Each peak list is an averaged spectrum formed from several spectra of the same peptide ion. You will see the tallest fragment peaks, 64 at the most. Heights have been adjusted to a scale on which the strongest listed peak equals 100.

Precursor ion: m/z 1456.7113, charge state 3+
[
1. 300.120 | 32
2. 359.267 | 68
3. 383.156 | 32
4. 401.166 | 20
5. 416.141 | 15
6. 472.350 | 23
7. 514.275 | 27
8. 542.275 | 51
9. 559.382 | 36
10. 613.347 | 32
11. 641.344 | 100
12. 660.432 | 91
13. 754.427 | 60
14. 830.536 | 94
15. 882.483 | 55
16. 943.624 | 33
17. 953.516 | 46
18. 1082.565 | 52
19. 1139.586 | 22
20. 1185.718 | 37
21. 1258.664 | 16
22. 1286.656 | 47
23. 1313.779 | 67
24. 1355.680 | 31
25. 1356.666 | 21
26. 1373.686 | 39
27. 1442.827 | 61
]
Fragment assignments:
* 359.267 = y3 +LVK
* 472.350 = y4 +I
* 559.382 = y5 +S
* 660.432 = y6 +T
* 830.536 = y8 +GI
* 943.624 = y9 +L
* 1185.718 = y11 +NQ
* 1313.779 = y13 +GA
* 1442.827 = y14 +E
* 542.275 = b4
* 641.344 = b5 +V
* 754.427 = b6 +L
* 882.483 = b7 +Q
* 953.516 = b8 +A
* 1082.565 = b9 +E
* 1139.586 = b10 +G
* 1286.656 = b11 +F
* 1373.686 = b12 +S
* 1355.680 = b12-H2O
* 1356.666 = b12-NH3
* 514.275 = a4
* 613.347 = a5
* 1258.664 = a11
* 300.120 = int PSD
* 401.166 = int PSDT
Best match: IYQHVLQAEGFSPSDTVFFDDN[Deamidated]ADN[Deamidated]IEGANQLGITSILVK
Match probability: 90%
Backbone bonds with an ion: 18 of 39 | From protein: Alpha-D-glucose 1-phosphate phosphatase YihX (yihX, P0A8Y3) | Position in protein: 146-185

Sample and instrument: Organism of origin: Escherichia coli. Fragmentation = HCD.